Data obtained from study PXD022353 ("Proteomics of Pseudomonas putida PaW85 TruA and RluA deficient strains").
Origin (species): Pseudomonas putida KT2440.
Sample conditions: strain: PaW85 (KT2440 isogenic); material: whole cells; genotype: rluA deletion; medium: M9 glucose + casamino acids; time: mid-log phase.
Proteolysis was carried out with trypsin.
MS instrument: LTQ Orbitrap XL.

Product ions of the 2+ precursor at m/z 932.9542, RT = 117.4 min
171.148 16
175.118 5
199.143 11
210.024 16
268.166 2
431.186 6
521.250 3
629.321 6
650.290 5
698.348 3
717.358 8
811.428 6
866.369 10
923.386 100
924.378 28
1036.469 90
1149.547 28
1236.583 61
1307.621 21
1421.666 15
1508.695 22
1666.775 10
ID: VVSASNASIIGSEEQSMR
Confidence: confident, 99%
Close rivals: none
Monoisotopic mass: 1863.8996 Da
Precursor mass error: -3.1 ppm
Bonds covered: 12 of 17
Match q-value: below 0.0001
Protein: Methyl-accepting chemotaxis protein McpA (mcpA, Q88KP1)
Organism: Pseudomonas putida
Observed mass: 1863.894 Da
Residues the ladder does not order: S3-A4, S12-E13, Q15-M17
Ion assignments: 923.386: y8; 1036.469: y9; 1236.583: y11; 1149.547: y10; 1508.695: y14; 1307.621: y12; 171.148: a2; 1421.666: y13; 199.143: b2; 1666.775: y16; 866.369: y7; 811.428: b9-H2O; 629.321: b7; 650.290: y5; 175.118: y1; 698.348: b8-H2O; 521.250: y4; 268.166: b3-H2O